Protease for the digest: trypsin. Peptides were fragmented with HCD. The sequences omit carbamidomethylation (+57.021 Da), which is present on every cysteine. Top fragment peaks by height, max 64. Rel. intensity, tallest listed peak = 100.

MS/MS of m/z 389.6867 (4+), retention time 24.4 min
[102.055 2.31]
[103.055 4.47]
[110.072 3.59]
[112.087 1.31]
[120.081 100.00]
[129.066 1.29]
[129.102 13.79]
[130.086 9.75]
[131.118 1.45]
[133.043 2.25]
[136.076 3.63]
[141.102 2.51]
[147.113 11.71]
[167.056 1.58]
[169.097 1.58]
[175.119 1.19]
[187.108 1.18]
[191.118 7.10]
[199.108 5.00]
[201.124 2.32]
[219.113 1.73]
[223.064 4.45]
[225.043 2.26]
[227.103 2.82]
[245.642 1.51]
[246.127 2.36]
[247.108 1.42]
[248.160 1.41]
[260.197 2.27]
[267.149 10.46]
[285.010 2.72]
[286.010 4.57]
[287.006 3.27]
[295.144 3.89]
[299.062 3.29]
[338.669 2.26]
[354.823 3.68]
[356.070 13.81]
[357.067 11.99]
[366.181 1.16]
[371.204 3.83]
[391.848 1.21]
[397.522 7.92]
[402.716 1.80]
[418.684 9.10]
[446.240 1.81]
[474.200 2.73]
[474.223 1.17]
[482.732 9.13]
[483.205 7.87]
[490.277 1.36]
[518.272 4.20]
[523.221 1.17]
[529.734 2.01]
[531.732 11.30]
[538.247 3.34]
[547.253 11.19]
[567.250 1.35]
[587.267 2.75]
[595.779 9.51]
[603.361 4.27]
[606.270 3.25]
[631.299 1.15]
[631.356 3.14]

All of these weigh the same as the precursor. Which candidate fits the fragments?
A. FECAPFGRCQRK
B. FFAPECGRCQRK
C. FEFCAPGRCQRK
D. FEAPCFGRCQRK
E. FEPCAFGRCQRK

B, sequence FFAPECGRCQRK. Per candidate, the matched b and y ions number 2 for A, 9 for B, 2 for C, 2 for D and 2 for E.

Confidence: secure, 99%
Annotated peaks: 120.08: F immonium | 129.10: y1-H2O | 147.11: y1 | 547.25: y8(2+) | 267.15: a2 | 130.09: y1-NH3 | 595.78: y9(2+) | 482.73: y7(2+) | 397.52: y9(3+) | 191.12: int. FA-CO | 199.11: int. PE-CO | 295.14: b2 | 538.25: y8-H2O(2+) | 227.10: int. PE | 587.27: y9-NH3(2+) | 141.10: int. AP-CO | 102.06: E immonium | 133.04: C(cam) immonium | 402.72: y6(2+) | 219.11: int. FA | 169.10: int. AP | 112.09: R-NH3 immonium | 474.22: y7-NH3(2+) | 366.18: b3 | 631.30: y10(2+)